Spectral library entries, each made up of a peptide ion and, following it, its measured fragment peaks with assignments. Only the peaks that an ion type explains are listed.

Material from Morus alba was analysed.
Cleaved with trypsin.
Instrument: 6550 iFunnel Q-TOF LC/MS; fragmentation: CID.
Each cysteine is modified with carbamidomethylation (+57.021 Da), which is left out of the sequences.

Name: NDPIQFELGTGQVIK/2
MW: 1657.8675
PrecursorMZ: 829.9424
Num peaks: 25
70.064 36 Imm-P
84.080 42 Imm-K-NH3
147.110 35 y1
230.074 56 b2
260.197 100 y2
327.127 96 b3
339.203 52 int. PIQ
359.262 33 y3
386.203 30 int. TGQV
423.189 35 b4-NH3
440.211 67 b4
544.349 28 y5
645.385 25 y6
702.407 99 y7
706.902 52 y13-NH3(2+)
715.414 96 y13(2+)
772.915 35 y14(2+)
815.495 83 y8
820.929 29 p-H2O(2+)
821.436 40 p-NH3(2+)
844.383 27 b7
940.453 42 b8-NH3
1091.613 63 y10
1219.664 58 y11
1429.793 27 y13
Assignment confidence: near certain, 99%